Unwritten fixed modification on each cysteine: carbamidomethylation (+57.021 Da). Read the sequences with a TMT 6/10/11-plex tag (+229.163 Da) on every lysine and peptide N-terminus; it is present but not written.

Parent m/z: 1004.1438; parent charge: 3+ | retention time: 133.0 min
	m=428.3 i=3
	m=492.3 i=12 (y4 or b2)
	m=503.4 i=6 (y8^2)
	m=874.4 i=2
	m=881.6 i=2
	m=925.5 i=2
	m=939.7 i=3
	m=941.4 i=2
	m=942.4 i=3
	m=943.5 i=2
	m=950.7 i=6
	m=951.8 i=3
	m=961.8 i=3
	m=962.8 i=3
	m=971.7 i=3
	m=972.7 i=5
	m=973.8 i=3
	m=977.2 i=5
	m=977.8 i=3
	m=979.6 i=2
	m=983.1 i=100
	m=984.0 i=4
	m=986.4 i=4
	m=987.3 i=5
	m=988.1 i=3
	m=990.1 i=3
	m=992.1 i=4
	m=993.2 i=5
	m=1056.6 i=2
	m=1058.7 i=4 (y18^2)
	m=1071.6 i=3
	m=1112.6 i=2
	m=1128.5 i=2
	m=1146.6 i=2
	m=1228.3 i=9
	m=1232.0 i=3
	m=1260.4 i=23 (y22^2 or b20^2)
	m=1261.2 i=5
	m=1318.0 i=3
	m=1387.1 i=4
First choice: M(ox)DCVSGLSVPEVLEEDRELDSTER, probability 60%
Measured neutral mass: 3009.410 Da

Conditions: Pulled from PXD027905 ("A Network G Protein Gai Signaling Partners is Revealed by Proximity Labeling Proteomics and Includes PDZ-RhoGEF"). The sample was obtained from Homo sapiens. The study used BioID2 proximity labeling in intact cells to find proteins that selectively interact with the GTP-bound (active) form of Gαi1. Biotinylated proteins from cells expressing BioID2-tagged Gαi1 constructs, including a constitutively active mutant, were compared by TMT 10-plex quantitative proteomics. All conditions are multiplexed in one pooled, fractionated sample. The proteins were cleaved with trypsin. Acquisition details: instrument Orbitrap Fusion, fragmentation CID. Low-resolution MS/MS; allow 0.5 m/z on fragment masses.